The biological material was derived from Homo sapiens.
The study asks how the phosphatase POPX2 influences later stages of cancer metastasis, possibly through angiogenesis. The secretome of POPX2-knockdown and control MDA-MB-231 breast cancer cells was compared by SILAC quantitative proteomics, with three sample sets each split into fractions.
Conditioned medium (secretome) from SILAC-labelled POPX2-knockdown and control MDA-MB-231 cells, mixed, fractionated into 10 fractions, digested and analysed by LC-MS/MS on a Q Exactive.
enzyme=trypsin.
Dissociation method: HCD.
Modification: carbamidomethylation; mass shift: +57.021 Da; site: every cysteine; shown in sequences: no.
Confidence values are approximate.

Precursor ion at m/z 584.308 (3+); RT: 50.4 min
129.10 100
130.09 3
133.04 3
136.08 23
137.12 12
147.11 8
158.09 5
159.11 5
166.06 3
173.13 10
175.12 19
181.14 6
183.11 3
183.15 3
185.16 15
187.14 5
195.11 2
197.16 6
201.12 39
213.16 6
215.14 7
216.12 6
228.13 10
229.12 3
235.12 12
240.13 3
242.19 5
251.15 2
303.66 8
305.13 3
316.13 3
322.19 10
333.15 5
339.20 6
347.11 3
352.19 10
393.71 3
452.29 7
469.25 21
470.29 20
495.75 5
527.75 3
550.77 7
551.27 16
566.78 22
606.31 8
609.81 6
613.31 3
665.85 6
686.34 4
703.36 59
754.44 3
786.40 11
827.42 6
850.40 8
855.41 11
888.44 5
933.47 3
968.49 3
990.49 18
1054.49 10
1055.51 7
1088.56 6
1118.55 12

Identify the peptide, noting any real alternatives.
DLKLVQGFM[Oxidation]PHFFR
Confidence in the match: near certain, 99%

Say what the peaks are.
| m/z | ion |
|---|---|
| 175.12 | y1 |
| 322.19 | y2 |
| 469.25 | y3 |
| 606.31 | y4 |
| 303.66 | y4++ |
| 703.36 | y5 |
| 352.19 | y5++ |
| 850.40 | y6 |
| 1054.49 | y8 |
| 527.75 | y8++ |
| 229.12 | b2 |
| 470.29 | b4 |
| 754.44 | b7 |
| 158.09 | y1-NH3 |
| 686.34 | y5-NH3 |
| 786.40 | y6-CH4SO |
| 933.47 | y7-CH4SO |
| 990.49 | y8-CH4SO |
| 495.75 | y8-CH4SO++ |
| 1118.55 | y9-CH4SO |
| 339.20 | b3-H2O |
| 452.29 | b4-H2O |
| 201.12 | a2 |
| 333.15 | int(QGF) |

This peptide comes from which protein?
Plasminogen activator inhibitor 1 (SERPINE1, P05121), residues 125 to 138.

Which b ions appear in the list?
b2, b4 and b7.

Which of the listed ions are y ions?
y1, y2, y3, y4, y5, y6 and y8.